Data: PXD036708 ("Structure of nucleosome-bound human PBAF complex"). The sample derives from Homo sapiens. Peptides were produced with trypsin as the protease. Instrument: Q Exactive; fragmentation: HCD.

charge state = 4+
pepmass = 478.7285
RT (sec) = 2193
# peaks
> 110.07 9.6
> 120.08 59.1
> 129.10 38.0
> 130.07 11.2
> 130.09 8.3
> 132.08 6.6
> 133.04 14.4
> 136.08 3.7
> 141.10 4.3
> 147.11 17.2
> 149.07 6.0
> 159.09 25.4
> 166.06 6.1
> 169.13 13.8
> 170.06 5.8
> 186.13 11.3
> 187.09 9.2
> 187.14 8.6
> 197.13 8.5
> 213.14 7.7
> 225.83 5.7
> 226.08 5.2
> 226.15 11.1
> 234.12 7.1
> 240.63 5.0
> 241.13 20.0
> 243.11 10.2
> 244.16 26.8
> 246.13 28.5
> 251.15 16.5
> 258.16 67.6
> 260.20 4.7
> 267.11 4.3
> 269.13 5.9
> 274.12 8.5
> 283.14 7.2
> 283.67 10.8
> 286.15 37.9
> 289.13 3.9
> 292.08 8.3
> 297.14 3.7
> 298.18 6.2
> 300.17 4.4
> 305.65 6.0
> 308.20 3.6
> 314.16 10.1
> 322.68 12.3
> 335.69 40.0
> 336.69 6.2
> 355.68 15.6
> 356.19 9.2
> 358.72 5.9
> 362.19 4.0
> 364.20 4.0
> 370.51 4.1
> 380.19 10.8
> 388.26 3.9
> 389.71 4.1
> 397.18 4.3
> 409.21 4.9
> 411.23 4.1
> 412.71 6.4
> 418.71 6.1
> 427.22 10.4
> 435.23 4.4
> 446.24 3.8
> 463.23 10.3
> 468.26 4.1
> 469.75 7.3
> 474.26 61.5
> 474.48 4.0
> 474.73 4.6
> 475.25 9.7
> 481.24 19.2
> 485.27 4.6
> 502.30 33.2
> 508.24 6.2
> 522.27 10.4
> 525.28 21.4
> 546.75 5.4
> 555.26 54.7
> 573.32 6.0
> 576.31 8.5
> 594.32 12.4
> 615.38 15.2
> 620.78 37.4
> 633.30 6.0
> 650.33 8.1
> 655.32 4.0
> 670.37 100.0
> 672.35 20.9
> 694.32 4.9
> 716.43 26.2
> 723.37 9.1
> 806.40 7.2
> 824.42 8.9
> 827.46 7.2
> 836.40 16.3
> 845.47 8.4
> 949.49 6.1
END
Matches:
  KPGQNFMC[+57.0215]LWQSC[+57.0215]KK | confident
Chemical formula: C83H130N24O22S3 | Error: -5.5 ppm | Cleavages seen: 11 of 14 | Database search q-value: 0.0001 | Source protein: AT-rich interactive domain-containing protein 2 (ARID2, Q68CP9) | Protein's organism: Homo sapiens | Measured neutral mass: 1910.885 Da | Order not shown by the fragments: K1-P2, G3-Q4, C13-K14
Annotated peaks: 147.11 (y1), 435.23 (y3), 522.27 (y4), 650.33 (y5), 836.40 (y6), 418.71 (y6^2), 949.49 (y7), 475.25 (y7^2), 555.26 (y8^2), 370.51 (y8^3), 620.78 (y9^2), 694.32 (y10^2), 226.15 (b2), 411.23 (b4), 525.28 (b5), 129.10 (y1-H2O), 130.09 (y1-NH3), 633.30 (y5-NH3), 546.75 (y8-NH3^2), 508.24 (b5-NH3), 655.32 (b6-NH3), 474.48 (precursor-NH3^4), 283.14 (internal PGQ), 397.18 (internal PGQN), 120.08 (imm. F), 133.04 (imm. C(cam)), 159.09 (imm. W), 474.73 (precursor-NH3^4 13C)